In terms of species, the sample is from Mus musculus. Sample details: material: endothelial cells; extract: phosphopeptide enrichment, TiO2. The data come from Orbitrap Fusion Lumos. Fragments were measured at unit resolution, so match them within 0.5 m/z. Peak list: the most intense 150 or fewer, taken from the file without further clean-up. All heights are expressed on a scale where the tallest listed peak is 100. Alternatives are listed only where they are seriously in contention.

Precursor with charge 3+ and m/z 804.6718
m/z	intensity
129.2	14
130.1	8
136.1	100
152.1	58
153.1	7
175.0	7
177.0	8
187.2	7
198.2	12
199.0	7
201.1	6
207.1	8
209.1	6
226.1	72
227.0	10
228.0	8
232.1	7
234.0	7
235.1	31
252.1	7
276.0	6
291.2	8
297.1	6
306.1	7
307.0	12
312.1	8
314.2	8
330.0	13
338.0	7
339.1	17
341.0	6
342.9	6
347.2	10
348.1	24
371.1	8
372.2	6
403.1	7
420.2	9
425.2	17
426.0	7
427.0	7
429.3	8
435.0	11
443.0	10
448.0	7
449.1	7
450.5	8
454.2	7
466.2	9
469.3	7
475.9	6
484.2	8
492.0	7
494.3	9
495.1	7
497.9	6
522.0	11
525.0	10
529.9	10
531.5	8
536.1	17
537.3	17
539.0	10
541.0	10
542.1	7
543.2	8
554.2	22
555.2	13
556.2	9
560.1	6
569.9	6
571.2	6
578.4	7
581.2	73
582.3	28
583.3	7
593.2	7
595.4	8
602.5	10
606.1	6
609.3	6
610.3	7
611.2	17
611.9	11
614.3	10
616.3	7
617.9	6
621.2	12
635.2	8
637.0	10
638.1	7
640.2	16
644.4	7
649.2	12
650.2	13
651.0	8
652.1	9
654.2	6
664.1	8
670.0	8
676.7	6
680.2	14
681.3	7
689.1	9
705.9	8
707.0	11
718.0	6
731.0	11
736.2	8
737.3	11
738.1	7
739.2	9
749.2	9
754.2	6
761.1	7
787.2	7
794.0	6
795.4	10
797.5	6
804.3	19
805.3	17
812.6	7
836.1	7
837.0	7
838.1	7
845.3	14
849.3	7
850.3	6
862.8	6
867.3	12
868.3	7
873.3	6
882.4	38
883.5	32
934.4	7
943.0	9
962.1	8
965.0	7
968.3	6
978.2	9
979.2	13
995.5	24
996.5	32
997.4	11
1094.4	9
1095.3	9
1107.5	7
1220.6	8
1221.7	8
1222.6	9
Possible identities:
1. LNS[Phospho]QES[Phospho]DEEPQISDVPHISK, almost certain, 99%
Mods: phosphorylation on S3 and phosphorylation on S6; Theoretical neutral mass: 2410.9931 Da; Error: +0.2 ppm; Explained intensity: 18%; Backbone bonds with an ion: 10 of 19; Protein: Microtubule-actin cross-linking factor 1, isoforms 1/2/3/4 (Macf1, Q9QXZ0); Protein's organism: Mus musculus; Order not shown by the fragments: L1-E5, S6-E9, P10-Q11, S19-K20
Fragment assignments:
234.0 → y(2)
297.1 → b(3)-98
347.2 → y(3)
425.2 → b(4)-98
466.2 → y(4)-18
484.2 → y(4)
554.2 → b(5)-98
581.2 → y(5)
582.3 → y(5)+i
652.1 → b(5)
680.2 → y(6)
681.3 → y(6)+i
795.4 → y(7)
836.1 → b(7)-98
882.4 → y(8)
995.5 → y(9)
1094.4 → b(9)-98
1220.6 → y(11)